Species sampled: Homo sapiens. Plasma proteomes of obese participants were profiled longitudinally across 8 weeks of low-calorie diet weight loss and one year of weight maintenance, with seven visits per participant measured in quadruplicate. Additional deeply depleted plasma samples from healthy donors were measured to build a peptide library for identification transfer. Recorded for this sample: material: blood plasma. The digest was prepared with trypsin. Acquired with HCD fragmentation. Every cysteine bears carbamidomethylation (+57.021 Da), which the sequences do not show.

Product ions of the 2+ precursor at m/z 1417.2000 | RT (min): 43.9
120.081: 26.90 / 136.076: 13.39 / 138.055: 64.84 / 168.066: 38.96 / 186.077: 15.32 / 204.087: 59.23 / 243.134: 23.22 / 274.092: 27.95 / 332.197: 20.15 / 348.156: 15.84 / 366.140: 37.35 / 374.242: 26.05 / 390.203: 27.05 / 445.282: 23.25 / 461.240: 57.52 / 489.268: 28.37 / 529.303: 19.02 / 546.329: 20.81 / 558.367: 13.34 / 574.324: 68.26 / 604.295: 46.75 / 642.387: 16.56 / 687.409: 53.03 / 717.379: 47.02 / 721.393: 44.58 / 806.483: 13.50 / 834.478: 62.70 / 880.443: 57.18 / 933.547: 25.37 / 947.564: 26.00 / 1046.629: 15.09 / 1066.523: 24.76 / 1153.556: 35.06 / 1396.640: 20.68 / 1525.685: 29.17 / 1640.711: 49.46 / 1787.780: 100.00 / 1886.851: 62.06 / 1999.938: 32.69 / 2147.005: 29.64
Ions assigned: [(374.242, "y3 +NIK"), (489.268, "y4 +D"), (604.295, "y5 +D"), (717.379, "y6 +L"), (880.443, "y7 +Y"), (1066.523, "y8 +W"), (1153.556, "y9 +S"), (1396.640, "y11 +NE"), (1525.685, "y12 +E"), (1640.711, "y13 +D"), (1787.780, "y14 +F"), (1886.851, "y15 +V"), (1999.938, "y16 +L"), (2147.005, "y17 +F"), (243.134, "b2 +LE"), (390.203, "b3 +F"), (461.240, "b4 +A"), (574.324, "b5 +L"), (687.409, "b6 +L"), (834.478, "b7 +F"), (947.564, "b8 +L"), (1046.629, "b9 +V"), (546.329, "a5"), (806.483, "a7"), (332.197, "internal FAL"), (348.156, "internal EFA"), (445.282, "internal FALL"), (120.081, "F immonium"), (136.076, "Y immonium")]
Top candidate: LEFALLFLVFDENESWYLDDNIK
Certainty: secure, 99%
Modifications: none
Formula: C135H193N27O40
Calculated monoisotopic mass: 2832.3898 Da
Explained intensity: 74%
Bonds covered: 18 of 22
Organism: Homo sapiens
Precursor neutral mass: 2832.385 Da
Residues the ladder does not order: L1-E2, N13-E14, N21-K23